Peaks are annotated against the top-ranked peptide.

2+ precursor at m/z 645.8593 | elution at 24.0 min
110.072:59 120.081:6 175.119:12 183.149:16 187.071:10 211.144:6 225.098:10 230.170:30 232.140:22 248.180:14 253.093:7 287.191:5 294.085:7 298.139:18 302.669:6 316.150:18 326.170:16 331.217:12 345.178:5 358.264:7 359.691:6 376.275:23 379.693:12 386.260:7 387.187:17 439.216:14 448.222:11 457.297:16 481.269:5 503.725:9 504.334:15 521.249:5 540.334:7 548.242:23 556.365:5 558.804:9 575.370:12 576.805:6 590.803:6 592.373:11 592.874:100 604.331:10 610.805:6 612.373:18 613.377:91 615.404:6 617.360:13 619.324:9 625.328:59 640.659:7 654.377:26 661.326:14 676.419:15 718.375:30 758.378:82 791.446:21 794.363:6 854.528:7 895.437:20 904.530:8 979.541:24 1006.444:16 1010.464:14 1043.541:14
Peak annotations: y1 376.28, y2 504.33, y3 575.37, y4 676.42, y5 791.45, y6 904.53, b3 316.15, b4 387.19, y1-H2O 358.26, b3-H2O 298.14, intact tag 230.17
Sequence: DSLALDTAQK[TMT6plex], probability 90%
PTMs: a TMT 6/10/11-plex tag on K10; Formula: C52[13C]4H96N13[15N]O20; Precursor error: +0.8 ppm; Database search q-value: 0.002; Taxon: Oceanidesulfovibrio marinus; Neutral mass: 1289.704 Da; Stretches of unproven order: D1-L3

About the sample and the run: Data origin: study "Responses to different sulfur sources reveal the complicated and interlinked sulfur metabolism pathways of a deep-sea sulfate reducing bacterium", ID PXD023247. Organism of origin: Oceanidesulfovibrio marinus. Recorded for this sample: run type: fraction series; strain: CS1; material: cells. The peptides result from digestion with trypsin. Instrument used: Q Exactive Plus. Fragmentation used: HCD.